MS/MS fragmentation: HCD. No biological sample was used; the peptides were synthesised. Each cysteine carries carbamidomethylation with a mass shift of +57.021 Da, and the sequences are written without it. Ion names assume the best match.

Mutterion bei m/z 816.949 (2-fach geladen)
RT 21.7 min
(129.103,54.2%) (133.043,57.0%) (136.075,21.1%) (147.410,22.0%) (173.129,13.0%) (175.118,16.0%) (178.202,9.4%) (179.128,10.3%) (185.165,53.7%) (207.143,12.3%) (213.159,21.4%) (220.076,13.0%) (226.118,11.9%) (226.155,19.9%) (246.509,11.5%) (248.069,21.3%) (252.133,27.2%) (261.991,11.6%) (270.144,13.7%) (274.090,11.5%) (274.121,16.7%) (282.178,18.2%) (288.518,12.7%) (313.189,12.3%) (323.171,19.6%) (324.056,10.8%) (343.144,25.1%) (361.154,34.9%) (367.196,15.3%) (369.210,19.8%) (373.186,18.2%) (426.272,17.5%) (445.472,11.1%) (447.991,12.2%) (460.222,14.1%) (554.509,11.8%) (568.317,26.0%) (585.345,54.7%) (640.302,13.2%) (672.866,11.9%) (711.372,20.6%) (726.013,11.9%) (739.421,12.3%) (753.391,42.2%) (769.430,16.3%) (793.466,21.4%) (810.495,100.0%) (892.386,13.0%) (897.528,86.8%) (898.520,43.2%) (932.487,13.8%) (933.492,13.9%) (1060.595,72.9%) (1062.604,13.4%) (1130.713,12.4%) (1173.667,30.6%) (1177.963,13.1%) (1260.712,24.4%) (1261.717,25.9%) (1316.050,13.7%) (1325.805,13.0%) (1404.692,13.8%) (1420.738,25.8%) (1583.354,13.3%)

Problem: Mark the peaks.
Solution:
y5	585.345
y7	810.495
y8	897.528
y9	1060.595
y10	1173.667
y11	1260.712
y12	1420.738
b2	213.159
b3	373.186
b4	460.222
y1-H2O	129.103
y5-NH3	568.317
y7-NH3	793.466
a2	185.165
internal SPK	313.189
internal LCS-H2O	343.144
internal LCS	361.154
Imm-C(cam)	133.043
Imm-Y	136.075
y11 isotope	1261.717

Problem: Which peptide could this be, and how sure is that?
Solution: VLCSLYSPKPNRAK, near certain